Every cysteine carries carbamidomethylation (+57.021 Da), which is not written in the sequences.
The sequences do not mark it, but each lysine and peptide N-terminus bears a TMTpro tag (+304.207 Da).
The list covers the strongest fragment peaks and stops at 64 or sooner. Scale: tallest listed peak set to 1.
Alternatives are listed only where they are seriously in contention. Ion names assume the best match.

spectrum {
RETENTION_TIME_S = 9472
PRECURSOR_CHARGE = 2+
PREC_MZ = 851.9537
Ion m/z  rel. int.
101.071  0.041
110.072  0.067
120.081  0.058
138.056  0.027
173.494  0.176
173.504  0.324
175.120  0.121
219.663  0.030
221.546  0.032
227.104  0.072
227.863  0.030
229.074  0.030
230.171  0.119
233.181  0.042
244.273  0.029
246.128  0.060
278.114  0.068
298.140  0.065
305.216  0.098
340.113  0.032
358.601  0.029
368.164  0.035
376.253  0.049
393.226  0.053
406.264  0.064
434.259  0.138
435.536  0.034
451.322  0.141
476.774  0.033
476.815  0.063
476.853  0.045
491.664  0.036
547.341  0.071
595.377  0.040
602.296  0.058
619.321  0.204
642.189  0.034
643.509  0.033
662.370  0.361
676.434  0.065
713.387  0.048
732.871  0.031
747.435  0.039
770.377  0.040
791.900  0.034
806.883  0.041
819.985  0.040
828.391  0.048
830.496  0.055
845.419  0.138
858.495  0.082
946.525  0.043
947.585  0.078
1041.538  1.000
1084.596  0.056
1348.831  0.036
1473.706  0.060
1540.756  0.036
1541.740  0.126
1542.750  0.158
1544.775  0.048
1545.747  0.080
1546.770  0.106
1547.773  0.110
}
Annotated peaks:
y1 +R 175.12
y3 +AF 393.23
y5 +PE 619.32
y7 +PE 845.42
y9 +PV 1041.54
b1 +E 434.26
b2 +L 547.34
b3 +D 662.37
b5 +PV 858.50
b7 +PE 1084.60
y5-NH3 602.30
y7-NH3 828.39
a1 406.26
a5 830.50
PE internal 227.10
PEA internal 298.14
imm F 120.08
cleaved tag 305.22
Sequence: ELDPVPEPEAFR [0.99]
Modified residues: only the fixed ones | Formula: C71[13C]7H120N16[15N]2O24 | Intensity explained: 49% | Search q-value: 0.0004 | Species: Mus musculus

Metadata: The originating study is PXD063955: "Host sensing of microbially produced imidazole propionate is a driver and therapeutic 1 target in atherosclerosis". The sample was taken from Mus musculus. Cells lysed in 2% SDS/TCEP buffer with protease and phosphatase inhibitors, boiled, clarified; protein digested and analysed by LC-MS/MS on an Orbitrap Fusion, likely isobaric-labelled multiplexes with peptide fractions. Enzyme: trypsin. Instrument = Orbitrap Fusion; fragmentation = HCD.